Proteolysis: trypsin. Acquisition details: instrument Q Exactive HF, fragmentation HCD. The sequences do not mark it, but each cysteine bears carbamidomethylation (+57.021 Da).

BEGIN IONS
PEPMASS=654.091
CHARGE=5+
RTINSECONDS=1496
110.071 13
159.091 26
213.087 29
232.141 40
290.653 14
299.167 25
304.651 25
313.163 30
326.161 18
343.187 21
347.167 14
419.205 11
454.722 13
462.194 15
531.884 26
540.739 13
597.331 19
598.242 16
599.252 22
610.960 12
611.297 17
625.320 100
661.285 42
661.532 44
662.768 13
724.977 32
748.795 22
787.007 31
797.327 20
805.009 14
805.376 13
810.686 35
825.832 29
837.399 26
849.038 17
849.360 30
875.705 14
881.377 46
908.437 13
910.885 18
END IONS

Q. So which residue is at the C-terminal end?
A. R, arginine.

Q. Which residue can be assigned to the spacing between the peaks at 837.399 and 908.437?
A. Gap: 71.038 | Match: alanine (A) | Residue mass: 71.037

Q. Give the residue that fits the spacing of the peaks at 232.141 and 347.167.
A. The gap is 115.026, which matches aspartate (D), residue mass 115.027.

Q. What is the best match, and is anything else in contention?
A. WRPGQPDAWTNHGLGPGDEDCAHLHN(+0.98)DGR - 0.98

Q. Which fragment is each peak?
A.
- 110.071: immonium H
- 159.091: immonium W
- 213.087: internal-PD
- 232.141: y2
- 304.651: b5-NH3^2
- 313.163: b5^2
- 326.161: b2-NH3
- 343.187: b2
- 347.167: y3
- 419.205: b7^2
- 454.722: b8^2
- 462.194: y4
- 531.884: y14^3
- 540.739: y9^2
- 598.242: y10^2
- 599.252: y5
- 625.320: b5
- 662.768: y11^2
- 724.977: y20^3
- 748.795: y13^2
- 787.007: y21^3
- 797.327: y14^2
- 810.686: y22^3
- 825.832: y15^2
- 837.399: b7
- 881.377: y24^3
- 908.437: b8
- 910.885: y17^2

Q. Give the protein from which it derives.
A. C-type lectin domain-containing protein (F2P81_017992, A0A6A4S713), residues 481 to 509; it is shared, with other genes numbering 2.